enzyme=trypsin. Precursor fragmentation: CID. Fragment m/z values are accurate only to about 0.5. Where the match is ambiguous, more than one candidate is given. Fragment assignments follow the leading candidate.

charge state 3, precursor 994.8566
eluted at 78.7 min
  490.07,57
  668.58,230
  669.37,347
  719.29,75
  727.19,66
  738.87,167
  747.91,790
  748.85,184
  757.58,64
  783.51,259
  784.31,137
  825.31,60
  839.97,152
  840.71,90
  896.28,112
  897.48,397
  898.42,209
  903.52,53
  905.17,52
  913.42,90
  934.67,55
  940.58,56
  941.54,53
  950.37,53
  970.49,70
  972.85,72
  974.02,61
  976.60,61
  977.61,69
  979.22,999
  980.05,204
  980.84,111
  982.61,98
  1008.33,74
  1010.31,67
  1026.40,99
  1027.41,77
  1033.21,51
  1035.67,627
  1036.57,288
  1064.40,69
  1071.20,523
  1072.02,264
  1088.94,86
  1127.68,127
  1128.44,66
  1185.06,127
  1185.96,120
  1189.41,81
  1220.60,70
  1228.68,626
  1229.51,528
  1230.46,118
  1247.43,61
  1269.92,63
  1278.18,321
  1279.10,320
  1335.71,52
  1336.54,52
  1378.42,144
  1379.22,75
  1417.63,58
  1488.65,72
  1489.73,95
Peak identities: 727.19 (y6); 1336.54 (y13); 719.29 (y14++); 747.91 (y15++); 783.51 (y16++); 839.97 (y17++); 897.48 (y18++); 979.22 (y19++); 1035.67 (y20++); 1071.20 (y21++); 1127.68 (y22++); 1185.06 (y23++); 1228.68 (y24++); 1278.18 (y25++); 1378.42 (y27++); 913.42 (b9); 1189.41 (b11); 1417.63 (b13); 1488.65 (b14); 738.87 (y15-H2O++); 1026.40 (b10 or y20-H2O++)
Matches: {"LNSLVSDLALYDIAGTPGVAADVSHINTR": "confident, 99%"}
Modifications: none | Molecular formula: C130H212N36O44 | Calculated monoisotopic mass: 2981.5458 Da | Intensity explained: 53% | Bond coverage: 15 of 28 | Measured neutral mass: 2981.548 Da